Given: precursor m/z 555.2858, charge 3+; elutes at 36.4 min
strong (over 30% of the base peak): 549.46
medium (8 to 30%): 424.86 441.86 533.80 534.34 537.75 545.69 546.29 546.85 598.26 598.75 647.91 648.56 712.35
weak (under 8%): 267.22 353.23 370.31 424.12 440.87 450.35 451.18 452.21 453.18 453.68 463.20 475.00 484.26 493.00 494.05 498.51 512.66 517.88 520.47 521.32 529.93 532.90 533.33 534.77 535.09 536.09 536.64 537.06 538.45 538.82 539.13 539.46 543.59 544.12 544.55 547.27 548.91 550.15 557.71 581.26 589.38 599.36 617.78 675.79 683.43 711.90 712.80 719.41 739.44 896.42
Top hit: QLGAVEGPLEHPSSSR
Match probability: 0.90
Chemical formula: C70H114N22O25
Calculated mass: 1662.8325 Da
Precursor error: +1.8 ppm
Explained intensity: 38%
Cleavages seen: 5 of 15
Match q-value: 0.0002
Measured neutral mass: 1662.836 Da
Stretches of unproven order: Q1-L2, G3-A4, G7-H11, P12-R16
Interpreted peaks: 370.31 = b4, 533.33 = y5, 533.80 = y10^2, 549.46 = prec-18^3, 598.75 = y11^2, 647.91 = y12^2, 712.35 = y14^2

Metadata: Sample organism: Arabidopsis thaliana. The study searches for proteins interacting with ARGONAUTE 1 (AGO1) in Arabidopsis seedlings grown under copper deficiency or copper sufficiency. Twin-Strep-tagged AGO1 complexes from independent transgenic lines were affinity purified and identified by tandem MS, with a TST-GFP line as a control for nonspecific binding. Sample details: strain: Col-0; material: seedlings; time: 12 days growth; extract: Strep-Tactin affinity purification of TST-AGO1 complexes. Proteins were subjected to digestion with trypsin. The measurements used Orbitrap Fusion as the mass spectrometer and CID for fragmentation. Fragment tolerance: 0.5 m/z.